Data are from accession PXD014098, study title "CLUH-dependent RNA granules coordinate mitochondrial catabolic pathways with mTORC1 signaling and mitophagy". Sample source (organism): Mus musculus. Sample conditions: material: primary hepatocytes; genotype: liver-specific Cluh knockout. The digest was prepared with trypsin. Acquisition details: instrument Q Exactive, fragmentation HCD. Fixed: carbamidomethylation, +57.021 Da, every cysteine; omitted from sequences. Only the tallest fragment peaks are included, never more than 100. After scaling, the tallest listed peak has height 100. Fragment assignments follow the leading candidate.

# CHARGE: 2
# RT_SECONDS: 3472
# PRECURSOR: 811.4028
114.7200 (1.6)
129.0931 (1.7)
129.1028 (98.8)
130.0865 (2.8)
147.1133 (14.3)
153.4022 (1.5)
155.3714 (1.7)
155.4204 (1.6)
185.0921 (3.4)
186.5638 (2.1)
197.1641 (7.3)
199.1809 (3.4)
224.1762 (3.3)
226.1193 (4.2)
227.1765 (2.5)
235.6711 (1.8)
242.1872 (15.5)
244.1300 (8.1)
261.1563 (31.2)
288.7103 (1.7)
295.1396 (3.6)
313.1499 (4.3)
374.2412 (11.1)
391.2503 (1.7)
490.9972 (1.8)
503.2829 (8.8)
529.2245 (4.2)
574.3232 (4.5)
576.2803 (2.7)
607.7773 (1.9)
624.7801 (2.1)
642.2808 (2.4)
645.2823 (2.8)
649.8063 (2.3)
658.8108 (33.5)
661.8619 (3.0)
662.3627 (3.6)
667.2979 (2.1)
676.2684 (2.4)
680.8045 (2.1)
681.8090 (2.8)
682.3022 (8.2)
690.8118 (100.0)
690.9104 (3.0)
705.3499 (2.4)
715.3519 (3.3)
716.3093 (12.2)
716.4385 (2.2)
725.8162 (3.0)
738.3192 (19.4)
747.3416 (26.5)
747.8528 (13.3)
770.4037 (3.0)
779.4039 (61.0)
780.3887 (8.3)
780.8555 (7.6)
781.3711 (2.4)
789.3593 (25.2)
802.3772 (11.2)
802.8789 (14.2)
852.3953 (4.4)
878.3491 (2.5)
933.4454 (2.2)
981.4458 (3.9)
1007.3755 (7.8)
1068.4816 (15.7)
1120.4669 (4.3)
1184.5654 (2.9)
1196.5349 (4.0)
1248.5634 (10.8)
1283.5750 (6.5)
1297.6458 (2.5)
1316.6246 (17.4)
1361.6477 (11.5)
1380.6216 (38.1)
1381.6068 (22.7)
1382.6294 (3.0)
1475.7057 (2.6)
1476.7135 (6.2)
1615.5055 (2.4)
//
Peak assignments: {"147.1133": "y1 +K", "261.1563": "y2 +N", "374.2412": "y3 +I", "503.2829": "y4 +E", "574.3232": "y5 +A", "705.3499": "y6 +M", "852.3953": "y7 +M(+15.99)", "981.4458": "y8 +E", "1068.4816": "y9 +S", "1196.5349": "y10 +Q", "1283.5750": "y11 +S", "642.2808": "y11++", "1380.6216": "y12 +P", "690.8118": "y12++", "747.3416": "y13++ +L", "242.1872": "b2 +KL", "770.4037": "b7", "1248.5634": "b11", "624.7801": "b11++", "1361.6477": "b12 +I", "1475.7057": "b13 +N", "129.1028": "y1-H2O", "130.0865": "y1-NH3", "244.1300": "y2-NH3", "1316.6246": "y12-CH4SO", "658.8108": "y12-CH4SO++", "681.8090": "y12-H2O++", "682.3022": "y12-NH3++", "715.3519": "y13-CH4SO++", "224.1762": "b2-H2O", "1184.5654": "b11-CH4SO", "1297.6458": "b12-CH4SO", "779.4039": "prec-CH4SO++", "802.8789": "prec-NH3++", "185.0921": "int PS", "295.1396": "int PSQ-H2O", "313.1499": "int PSQ", "529.2245": "int PSQSE"}
Rank 1: KLPSQSEM(+15.99)MAEINK (more likely than not); or KLPSQSEMM(+15.99)AEINK (less likely)
The peaks do not settle the modification site.
Source protein: Flavin-containing monooxygenase 5 (Fmo5, P97872); Species: Mus musculus